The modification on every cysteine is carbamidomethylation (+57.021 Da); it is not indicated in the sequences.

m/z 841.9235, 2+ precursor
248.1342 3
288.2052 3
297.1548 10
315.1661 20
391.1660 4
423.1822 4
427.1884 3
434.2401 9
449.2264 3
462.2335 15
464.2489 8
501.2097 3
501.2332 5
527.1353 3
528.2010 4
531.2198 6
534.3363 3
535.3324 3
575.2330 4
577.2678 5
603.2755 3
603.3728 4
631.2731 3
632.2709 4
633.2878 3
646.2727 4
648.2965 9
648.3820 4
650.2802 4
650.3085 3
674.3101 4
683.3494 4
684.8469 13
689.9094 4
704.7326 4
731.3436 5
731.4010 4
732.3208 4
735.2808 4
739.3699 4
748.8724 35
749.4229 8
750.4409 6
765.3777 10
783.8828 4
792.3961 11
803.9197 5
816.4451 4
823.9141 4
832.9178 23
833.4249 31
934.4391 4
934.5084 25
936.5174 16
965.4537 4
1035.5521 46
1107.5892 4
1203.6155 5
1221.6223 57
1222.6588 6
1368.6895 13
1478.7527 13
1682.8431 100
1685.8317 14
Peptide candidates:
#1 VSQFN[+0.9840]ATGQTNFVIR, 0.85
Modifications: deamidation on N5
Precursor mass error: -5.9 ppm
Bond coverage: 11 of 14
Protein's organism: Caulobacter vibrioides
Neutral mass: 1681.832 Da
Interpreted peaks: y2 at 288.2052; b3-H2O at 297.1548; b3 at 315.1661; a4 at 434.2401; b4 at 462.2335; y4 at 534.3363; b5 at 577.2678; b6-NH3 at 631.2731; b6 at 648.2965; y5 at 648.3820; y12++ at 684.8469; b7-H2O at 731.3436; b7-NH3 at 732.3208; y13++ at 748.8724; y6 at 749.4229; y14-NH3++ at 783.8828; y14++ at 792.3961; p-H2O++ at 832.9178; p-NH3++ at 833.4249; b9 at 934.4391; y8 at 934.5084; y9 at 1035.5521; y11-H2O at 1203.6155; y11 at 1221.6223; y12 at 1368.6895; y13-H2O at 1478.7527; p at 1682.8431

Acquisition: The sample material stems from Caulobacter vibrioides NA1000. The sample: strain: NA1000; medium: PYE. The proteins were cleaved with trypsin. Data acquired on timsTOF Pro.